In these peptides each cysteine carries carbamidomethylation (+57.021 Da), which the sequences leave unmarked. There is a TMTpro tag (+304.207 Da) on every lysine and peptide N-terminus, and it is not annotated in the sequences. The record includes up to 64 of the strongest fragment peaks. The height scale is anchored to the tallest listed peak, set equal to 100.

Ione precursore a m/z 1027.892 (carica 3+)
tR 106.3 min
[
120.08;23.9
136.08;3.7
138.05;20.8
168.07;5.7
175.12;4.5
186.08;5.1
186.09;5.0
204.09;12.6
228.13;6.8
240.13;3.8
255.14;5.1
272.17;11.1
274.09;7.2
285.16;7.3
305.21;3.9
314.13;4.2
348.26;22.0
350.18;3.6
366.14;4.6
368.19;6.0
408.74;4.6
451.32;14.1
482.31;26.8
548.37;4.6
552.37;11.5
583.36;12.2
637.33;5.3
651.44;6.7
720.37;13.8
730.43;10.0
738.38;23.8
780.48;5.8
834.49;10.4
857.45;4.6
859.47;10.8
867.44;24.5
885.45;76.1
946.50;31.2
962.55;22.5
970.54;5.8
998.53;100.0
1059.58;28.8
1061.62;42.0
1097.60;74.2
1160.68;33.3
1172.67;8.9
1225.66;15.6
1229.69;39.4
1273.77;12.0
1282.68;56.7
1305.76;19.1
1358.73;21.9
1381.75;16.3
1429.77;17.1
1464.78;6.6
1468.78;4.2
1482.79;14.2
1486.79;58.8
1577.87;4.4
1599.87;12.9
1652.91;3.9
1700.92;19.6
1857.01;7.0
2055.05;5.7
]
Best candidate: GMGSTFIVQGVTLGAEGIISEFTPLPR
Confidence: very strong, 99%
Elemental formula: C133[13C]7H226N32[15N]2O41S
Theoretical neutral mass: 3080.6541 Da
Cleavages seen: 22 of 26
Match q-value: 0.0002
Precursor neutral mass: 3080.654 Da
Marked peaks:
  120.08 immonium F
  175.12 y1
  186.09 int(QG)
  228.13 int(VQ)
  255.14 y2-NH3
  272.17 y2
  285.16 int(VQG)
  305.21 tag ion
  482.31 y4
  583.36 y5
  637.33 b4
  720.37 b5-H2O
  730.43 y6
  738.38 b5
  857.45 a6
  859.47 y7
  867.44 b6-H2O
  885.45 b6
  946.50 y8
  970.54 a7
  998.53 b7
  1059.58 y9
  1097.60 b8
  1172.67 y10
  1225.66 b9
  1229.69 y11
  1282.68 b10
  1358.73 y12
  1381.75 b11
  1429.77 y13
  1464.78 b12-H2O
  1468.78 y14-H2O
  1482.79 b12
  1486.79 y14
  1577.87 b13-H2O
  1599.87 y15
  1652.91 b14
  1700.92 y16
  1857.01 y18

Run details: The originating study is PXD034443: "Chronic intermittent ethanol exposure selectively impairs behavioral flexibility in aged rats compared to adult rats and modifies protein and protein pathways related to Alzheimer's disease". In terms of species, the sample is from Rattus norvegicus. Sample details: material: hippocampus; time: aged (70 weeks old at start); tmt mix: ethanol gavage and water gavage rats; fraction: 14. Peptides were generated by digestion with trypsin. Mass spectrometer used: Q Exactive HF.